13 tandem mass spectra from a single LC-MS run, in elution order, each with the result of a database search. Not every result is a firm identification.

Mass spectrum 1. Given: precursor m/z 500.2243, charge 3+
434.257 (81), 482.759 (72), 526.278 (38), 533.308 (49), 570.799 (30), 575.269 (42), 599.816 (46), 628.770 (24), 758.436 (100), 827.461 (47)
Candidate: DSFSHS[Phospho]PGAVSSLK
How sure: 90%
Lower-ranked matches: none close
Modifications: phosphorylation on S6 | Error: +0.7 ppm | Explained intensity: 81% | From protein: WD repeat and coiled-coil-containing protein (WDCP, Q9H6R7) | Position in protein: 685-698 | Protein's organism: Homo sapiens | Precursor neutral mass: 1497.651 Da | Order not fixed by the main ion series: D1-F3, S4-S6, P7-V10, S11-K14
Peak annotations:
434.26	y4
758.44	y8
575.27	y11²⁺
827.46	y9-H3PO4
482.76	y10-H3PO4²⁺
526.28	y11-H3PO4²⁺
599.82	y12-H3PO4²⁺

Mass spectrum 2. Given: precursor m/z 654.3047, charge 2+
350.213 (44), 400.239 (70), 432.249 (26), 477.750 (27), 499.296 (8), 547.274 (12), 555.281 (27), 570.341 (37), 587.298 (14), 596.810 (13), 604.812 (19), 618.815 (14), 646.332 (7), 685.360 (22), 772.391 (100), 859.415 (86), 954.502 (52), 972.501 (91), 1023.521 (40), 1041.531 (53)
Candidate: APS[Phospho]SLSDAVPQR
How sure: 60%
Lower-ranked matches: APSS[Phospho]LSDAVPQR - 35%
The site of the modification is ambiguous.
From protein: SURP and G-patch domain-containing protein 2 (SUGP2, Q8IX01) | Position in protein: 570-581 | Protein's organism: Homo sapiens | Precursor neutral mass: 1306.595 Da
Peak annotations (first sequence):
499.30	y4
685.36	y6
772.39	y7
972.50	y9
954.50	y9-H2O
477.75	y9-H2O²⁺
1041.53	y10-H3PO4

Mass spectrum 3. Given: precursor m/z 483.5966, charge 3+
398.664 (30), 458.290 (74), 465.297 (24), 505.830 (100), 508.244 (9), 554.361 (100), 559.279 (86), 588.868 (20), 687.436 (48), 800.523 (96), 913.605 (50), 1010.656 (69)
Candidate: SSS[Phospho]PPILTKPTLK
How sure: 95%
Lower-ranked matches: none close
Modifications: phosphorylation on S3 | Error: -0.5 ppm | Explained intensity: 79% | From protein: Histone acetyltransferase KAT6A (KAT6A, Q92794) | Position in protein: 999-1011 | Protein's organism: Homo sapiens | Precursor neutral mass: 1447.768 Da | Order not fixed by the main ion series: S1-S3, T8-K9, P10-K13
Peak annotations:
458.29	y4
687.44	y6
800.52	y7
913.61	y8
1010.66	y9
505.83	y9²⁺
554.36	y10²⁺
588.87	y11-H3PO4²⁺

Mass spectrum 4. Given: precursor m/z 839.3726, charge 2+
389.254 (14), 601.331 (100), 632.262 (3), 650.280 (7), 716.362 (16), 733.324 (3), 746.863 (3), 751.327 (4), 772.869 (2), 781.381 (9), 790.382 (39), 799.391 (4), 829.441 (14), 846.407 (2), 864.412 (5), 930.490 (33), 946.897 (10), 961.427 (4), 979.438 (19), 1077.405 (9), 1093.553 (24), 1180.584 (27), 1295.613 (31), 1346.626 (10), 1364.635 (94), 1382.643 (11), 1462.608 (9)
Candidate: SKS[Phospho]DSYTLDPDTLR
How sure: 90%
Lower-ranked matches: S[Phospho]KSDSYTLDPDTLR - 10%
The site of the modification is ambiguous.
Modifications: phosphorylation on S3 | Error: +0.7 ppm | Explained intensity: 89% | From protein: E3 ubiquitin-protein ligase MYCBP2 (MYCBP2, O75592) | Position in protein: 2869-2882 | Protein's organism: Homo sapiens | Precursor neutral mass: 1676.731 Da | Order not fixed by the main ion series: S1-K2, P10-D11, T12-R14
Peak annotations (first sequence):
389.25	y3
601.33	y5
716.36	y6
829.44	y7
930.49	y8
1093.55	y9
1180.58	y10
1295.61	y11
1462.61	y12
1077.41	b9
1364.64	y12-H3PO4
746.86	y13-H3PO4²⁺
650.28	b6-H3PO4
751.33	b7-H3PO4
864.41	b8-H3PO4
979.44	b9-H3PO4
790.38	precursor-H3PO4²⁺

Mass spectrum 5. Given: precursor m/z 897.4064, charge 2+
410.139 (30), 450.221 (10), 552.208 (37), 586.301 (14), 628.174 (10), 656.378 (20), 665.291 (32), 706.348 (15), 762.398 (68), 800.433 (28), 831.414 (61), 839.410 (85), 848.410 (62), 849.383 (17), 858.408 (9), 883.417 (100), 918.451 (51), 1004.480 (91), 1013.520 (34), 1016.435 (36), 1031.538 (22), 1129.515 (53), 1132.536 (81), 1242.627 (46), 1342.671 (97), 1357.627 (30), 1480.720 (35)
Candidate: AAMYDIISS[Phospho]PSKDSTK
How sure: 90%
Lower-ranked matches: none close
Modifications: phosphorylation on S9 | Error: +1.6 ppm | Explained intensity: 42% | From protein: Nipped-B-like protein (NIPBL, Q6KC79) | Position in protein: 342-357 | Protein's organism: Homo sapiens | Precursor neutral mass: 1792.798 Da | Order not fixed by the main ion series: A1-Y4, S8-S9, P10-K12, D13-K16
Peak annotations:
450.22	y4
762.40	y7
1016.44	y9
1129.52	y10
1357.63	y12
552.21	b5
665.29	b6
831.41	y8-H3PO4
918.45	y9-H3PO4
1031.54	y10-H3PO4
848.41	precursor-H3PO4²⁺
410.14	int MYD

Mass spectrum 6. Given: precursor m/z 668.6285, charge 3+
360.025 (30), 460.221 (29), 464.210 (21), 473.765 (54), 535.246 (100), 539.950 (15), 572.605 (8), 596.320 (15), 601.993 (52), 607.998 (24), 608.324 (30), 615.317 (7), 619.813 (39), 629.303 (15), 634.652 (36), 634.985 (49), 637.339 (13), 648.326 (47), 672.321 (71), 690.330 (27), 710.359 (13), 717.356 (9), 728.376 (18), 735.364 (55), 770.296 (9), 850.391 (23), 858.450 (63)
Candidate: GVHVSFTTGS[Phospho]TDSLASDSR
How sure: 40%
Lower-ranked matches: GVHVSFTTGST[Phospho]DSLASDSR - 25%; GVHVSFTT[Phospho]GSTDSLASDSR - 20%; GVHVS[Phospho]FTTGSTDSLASDSR - 5%; something else - 10%
The site of the modification is ambiguous.
From protein: Inactive tyrosine-protein kinase PRAG1 (PRAG1, Q86YV5) | Position in protein: 750-768 | Protein's organism: Homo sapiens | Precursor neutral mass: 2002.864 Da
Peak annotations (first sequence):
464.21	y4
535.25	y5
648.33	y6
735.36	y7
850.39	y8
728.38	b7
717.36	y7-H2O
710.36	b7-H2O

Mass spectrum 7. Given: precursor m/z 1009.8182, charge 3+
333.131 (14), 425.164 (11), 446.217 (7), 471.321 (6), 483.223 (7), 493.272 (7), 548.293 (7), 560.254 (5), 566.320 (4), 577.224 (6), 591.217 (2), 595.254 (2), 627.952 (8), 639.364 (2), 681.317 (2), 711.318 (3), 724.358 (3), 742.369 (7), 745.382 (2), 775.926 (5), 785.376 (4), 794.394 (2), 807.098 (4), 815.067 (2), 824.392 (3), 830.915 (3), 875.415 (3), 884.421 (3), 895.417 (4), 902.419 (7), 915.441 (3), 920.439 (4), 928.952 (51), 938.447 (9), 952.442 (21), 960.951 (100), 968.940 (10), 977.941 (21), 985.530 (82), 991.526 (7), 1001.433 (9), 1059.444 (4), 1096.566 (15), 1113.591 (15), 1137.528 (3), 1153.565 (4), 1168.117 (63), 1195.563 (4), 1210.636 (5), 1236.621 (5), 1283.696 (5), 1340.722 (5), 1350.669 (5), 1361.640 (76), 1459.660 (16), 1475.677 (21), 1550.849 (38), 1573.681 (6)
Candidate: [Gln->pyro-Glu]-QTDPST[Phospho]PQQESSKPLGGIQPSSQTIQPK
How sure: 60%
Lower-ranked matches: [Gln->pyro-Glu]-QTDPS[Phospho]TPQQESSKPLGGIQPSSQTIQPK - 25%
The site of the modification is ambiguous.
From protein: Cyclin-dependent kinase 13 (CDK13, Q14004) | Position in protein: 1142-1169 | Protein's organism: Homo sapiens | Precursor neutral mass: 3026.433 Da
Peak annotations (first sequence):
985.53	y9
493.27	y9²⁺
1113.59	y10
1283.70	y12
1340.72	y13
1550.85	y15
775.93	y15²⁺
991.53	y19²⁺
1168.12	y22²⁺
1350.67	y25²⁺
425.16	b4
1096.57	y10-NH3
548.29	y10-H2O²⁺
483.22	int PQQE
591.22	int PST[Phospho]PQ

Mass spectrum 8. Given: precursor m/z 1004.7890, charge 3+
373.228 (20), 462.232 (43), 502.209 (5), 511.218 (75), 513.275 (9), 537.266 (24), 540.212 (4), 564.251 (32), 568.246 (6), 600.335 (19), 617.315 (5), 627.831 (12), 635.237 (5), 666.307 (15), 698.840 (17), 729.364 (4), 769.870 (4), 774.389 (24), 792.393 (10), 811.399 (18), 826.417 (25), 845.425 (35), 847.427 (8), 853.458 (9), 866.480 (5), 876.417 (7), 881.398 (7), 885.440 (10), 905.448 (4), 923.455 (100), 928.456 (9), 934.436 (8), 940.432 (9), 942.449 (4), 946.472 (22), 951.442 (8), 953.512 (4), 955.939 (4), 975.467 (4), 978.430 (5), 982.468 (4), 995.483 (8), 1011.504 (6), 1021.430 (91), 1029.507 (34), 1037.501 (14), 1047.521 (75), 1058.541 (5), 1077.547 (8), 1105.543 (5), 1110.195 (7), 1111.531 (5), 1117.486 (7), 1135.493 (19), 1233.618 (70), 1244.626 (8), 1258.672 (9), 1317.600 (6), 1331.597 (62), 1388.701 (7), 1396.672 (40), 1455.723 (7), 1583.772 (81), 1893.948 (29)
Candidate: HGGSPQPLATTPLS[Phospho]QEPVNPPSEAS[Phospho]PTR
How sure: 80%
Lower-ranked matches: HGGSPQPLATTPLS[Phospho]QEPVNPPSEASPT[Phospho]R - 5%; something else - 15%
The site of the modification is ambiguous.
From protein: Serine/arginine repetitive matrix protein 2 (SRRM2, Q9UQ35) | Position in protein: 374-401 | Protein's organism: Homo sapiens | Precursor neutral mass: 3011.345 Da
Peak annotations (first sequence):
540.21	y4
1021.43	y9
511.22	y9²⁺
1135.49	y10
568.25	y10²⁺
1331.60	y12
666.31	y12²⁺
564.25	b6
774.39	b8
845.43	b9
946.47	b10
1047.52	b11
513.28	y5-H3PO4
729.36	y7-H3PO4
826.42	y8-H3PO4
923.46	y9-H3PO4
462.23	y9-H3PO4²⁺
502.21	y9-H2O²⁺
1037.50	y10-H3PO4
1233.62	y12-H3PO4
617.32	y12-H3PO4²⁺
934.44	y17-H3PO4²⁺
928.46	b10-H2O
1029.51	b11-H2O
1583.77	b16-H3PO4
792.39	b16-H3PO4²⁺
881.40	b17-NH3²⁺
1893.95	b19-H3PO4

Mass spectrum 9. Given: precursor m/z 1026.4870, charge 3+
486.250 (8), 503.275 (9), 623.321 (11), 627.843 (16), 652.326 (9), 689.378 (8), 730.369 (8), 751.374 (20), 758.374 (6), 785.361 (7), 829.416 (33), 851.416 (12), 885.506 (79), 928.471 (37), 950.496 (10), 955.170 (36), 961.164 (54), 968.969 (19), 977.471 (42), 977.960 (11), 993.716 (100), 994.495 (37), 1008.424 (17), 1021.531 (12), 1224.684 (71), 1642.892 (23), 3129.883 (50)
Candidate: VKEEHLDVAS[Phospho]PDKASS[Phospho]PELPVSVENIK
How sure: 75%
Lower-ranked matches: VKEEHLDVAS[Phospho]PDKAS[Phospho]SPELPVSVENIK - 10%; something else - 15%
The site of the modification is ambiguous.
From protein: Lethal(3)malignant brain tumor-like protein 2 (L3MBTL2, Q969R5) | Position in protein: 674-700 | Protein's organism: Homo sapiens | Precursor neutral mass: 3076.439 Da
Peak annotations (first sequence):
503.28	y4
689.38	y6
885.51	y8
1224.68	y11
486.25	b4
623.32	b5
851.42	b7
950.50	b8
1021.53	b9
751.37	b14-H3PO4²⁺

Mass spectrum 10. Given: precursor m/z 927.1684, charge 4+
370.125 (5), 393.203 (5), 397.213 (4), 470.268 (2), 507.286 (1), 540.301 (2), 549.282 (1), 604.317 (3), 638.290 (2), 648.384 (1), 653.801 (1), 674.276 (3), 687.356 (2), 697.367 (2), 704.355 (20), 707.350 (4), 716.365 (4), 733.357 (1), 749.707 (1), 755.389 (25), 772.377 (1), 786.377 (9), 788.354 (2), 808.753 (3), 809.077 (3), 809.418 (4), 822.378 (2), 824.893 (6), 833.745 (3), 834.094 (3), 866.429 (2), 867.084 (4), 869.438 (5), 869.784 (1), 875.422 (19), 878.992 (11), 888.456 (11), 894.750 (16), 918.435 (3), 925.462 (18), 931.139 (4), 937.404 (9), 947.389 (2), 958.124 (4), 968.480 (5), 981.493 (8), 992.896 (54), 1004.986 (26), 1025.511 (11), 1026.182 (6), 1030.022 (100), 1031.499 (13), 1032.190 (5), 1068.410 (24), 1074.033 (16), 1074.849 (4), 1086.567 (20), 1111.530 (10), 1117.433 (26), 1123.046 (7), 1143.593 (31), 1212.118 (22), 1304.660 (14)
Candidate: EEEEDGQEGS[Phospho]IHNLPLVTSQRPFYDGPMPTPR
How sure: 90%
Lower-ranked matches: none close
Modifications: phosphorylation on S10 | Error: -0.2 ppm | Explained intensity: 38% | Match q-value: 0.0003 | From protein: WD repeat and HMG-box DNA-binding protein 1 (WDHD1, O75717) | Position in protein: 398-429 | Protein's organism: Homo sapiens | Precursor neutral mass: 3704.644 Da | Order not fixed by the main ion series: E1-I11, L16-V17, S19-D25, G26-M28, P29-R32
Peak annotations:
470.27	y4
755.39	y7
824.89	y14²⁺
875.42	y15²⁺
981.49	y17²⁺
1030.02	y18²⁺
1086.57	y19²⁺
1143.59	y20²⁺
1212.12	y21²⁺
772.38	y13-H2O²⁺
866.43	y15-H2O²⁺
370.13	b3-H2O

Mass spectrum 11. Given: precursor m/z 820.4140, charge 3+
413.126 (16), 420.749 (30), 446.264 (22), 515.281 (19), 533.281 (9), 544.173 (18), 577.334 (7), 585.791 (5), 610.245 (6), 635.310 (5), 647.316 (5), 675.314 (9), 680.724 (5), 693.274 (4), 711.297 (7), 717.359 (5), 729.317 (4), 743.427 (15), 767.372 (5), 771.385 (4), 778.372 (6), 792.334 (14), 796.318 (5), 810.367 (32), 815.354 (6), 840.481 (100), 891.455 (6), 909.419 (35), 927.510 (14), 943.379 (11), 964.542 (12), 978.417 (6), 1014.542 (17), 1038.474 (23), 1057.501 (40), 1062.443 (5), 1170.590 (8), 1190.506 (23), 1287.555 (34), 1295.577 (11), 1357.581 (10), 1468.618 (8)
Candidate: TPS[Phospho]PLVLEGTIEQSSPPLSPTTK
How sure: 45%
Lower-ranked matches: T[Phospho]PSPLVLEGTIEQSSPPLSPTTK - 45%
The site of the modification is ambiguous.
From protein: Lymphocyte-specific protein 1 (LSP1, P33241) | Position in protein: 175-197 | Protein's organism: Homo sapiens | Precursor neutral mass: 2458.220 Da
Peak annotations (first sequence):
446.26	y4
743.43	y7
840.48	y8
420.75	y8²⁺
927.51	y9
1014.54	y10
675.31	b6
515.28	y5-H2O
577.33	b6-H3PO4
1057.50	b10-H2O
1170.59	b11-H2O
647.32	a6

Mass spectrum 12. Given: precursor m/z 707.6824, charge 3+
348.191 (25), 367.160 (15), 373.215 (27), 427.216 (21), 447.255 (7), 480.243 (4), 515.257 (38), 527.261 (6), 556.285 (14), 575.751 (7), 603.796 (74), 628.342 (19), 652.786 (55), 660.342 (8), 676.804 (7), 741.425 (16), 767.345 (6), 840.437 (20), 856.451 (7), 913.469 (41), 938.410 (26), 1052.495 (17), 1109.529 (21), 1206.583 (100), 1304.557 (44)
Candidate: SFLVASVLPGPDGNINS[Phospho]PTR
How sure: 98%
Lower-ranked matches: none close
Modifications: phosphorylation on S17 | Error: -2.3 ppm | Explained intensity: 74% | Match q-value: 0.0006 | From protein: Pogo transposable element with ZNF domain (POGZ, Q7Z3K3) | Position in protein: 1322-1341 | Protein's organism: Homo sapiens | Precursor neutral mass: 2120.025 Da | Order not fixed by the main ion series: S1-L3, A5-L8, P9-G10, P11-D12, G13-N14, I15-S17, P18-R20
Peak annotations:
373.22	y3
767.35	y6
938.41	y8
575.75	y10²⁺
1304.56	y12
652.79	y12²⁺
348.19	b3
447.26	b4
556.29	y5-H3PO4
840.44	y8-H3PO4
1052.50	y10-H3PO4
1109.53	y11-H3PO4
1206.58	y12-H3PO4
603.80	y12-H3PO4²⁺
660.34	y13-H3PO4²⁺
367.16	int PGPD

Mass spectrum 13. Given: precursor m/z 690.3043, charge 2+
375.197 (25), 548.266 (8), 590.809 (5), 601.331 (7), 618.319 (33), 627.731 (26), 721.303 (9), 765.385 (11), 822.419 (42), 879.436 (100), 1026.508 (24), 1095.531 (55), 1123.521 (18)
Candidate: SVS[Phospho]FGGFGWIDK
How sure: 98%
Lower-ranked matches: none close
Modifications: phosphorylation on S3 | Error: -1.3 ppm | Explained intensity: 75% | From protein: Rap1 GTPase-activating protein 2 (RAP1GAP2, Q684P5) | Position in protein: 7-18 | Protein's organism: Homo sapiens | Precursor neutral mass: 1378.594 Da | Order not fixed by the main ion series: S1-S3, G8-K12
Peak annotations:
618.32	y5
765.39	y6
822.42	y7
879.44	y8
1026.51	y9
1095.53	y10-H3PO4
548.27	y10-H3PO4²⁺

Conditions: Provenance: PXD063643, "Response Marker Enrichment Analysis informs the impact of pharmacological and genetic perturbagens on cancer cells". Biological source: Homo sapiens. This study builds and validates an enrichment method, Response Marker Enrichment Analysis, for inferring the effects of drugs on cancer cells from proteomics data. In this phosphoproteomics set, three acute myeloid leukaemia cell lines (P31/FUJ, MV4-11, HL-60) were treated with cytarabine for 2, 6 or 24 hours or left as controls, in triplicate, to build compound activity marker signatures. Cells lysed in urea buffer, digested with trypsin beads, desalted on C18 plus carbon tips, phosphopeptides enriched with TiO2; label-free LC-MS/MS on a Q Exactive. Experimental condition: strain: P31/FUJ; material: acute myeloid leukaemia cell line cells; health: acute myeloid leukaemia; treatment: cytarabine; dose: 2 µM; time: 6 h; extract: phosphopeptide enrichment (TiO2). For digestion, trypsin was used. The instrument used was Q Exactive.